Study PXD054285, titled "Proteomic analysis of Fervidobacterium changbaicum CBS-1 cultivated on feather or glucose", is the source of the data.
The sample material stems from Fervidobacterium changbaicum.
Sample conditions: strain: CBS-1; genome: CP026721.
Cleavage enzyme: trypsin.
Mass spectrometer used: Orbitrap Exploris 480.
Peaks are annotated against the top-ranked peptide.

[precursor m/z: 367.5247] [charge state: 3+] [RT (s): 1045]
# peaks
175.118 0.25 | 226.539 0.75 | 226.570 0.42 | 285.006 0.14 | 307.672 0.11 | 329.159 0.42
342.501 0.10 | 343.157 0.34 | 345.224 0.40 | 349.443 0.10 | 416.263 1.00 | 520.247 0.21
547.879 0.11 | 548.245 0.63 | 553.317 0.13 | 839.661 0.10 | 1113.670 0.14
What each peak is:
ion	m/z
y(1) +R	175.118
y(3) +GI	345.224
y(4) +A	416.263
y(5) +H	553.317
b(4)	548.245
b(5)²⁺ +H	343.157
a(4)	520.247
Sequences that fit:
1. DRFEHAGIR	secure
Precursor error: -0.0 ppm | Explained intensity: 56% | Bonds covered: 4 of 8 | Neutral mass: 1099.552 Da | Stretches of unproven order: D1-E4, G7-I8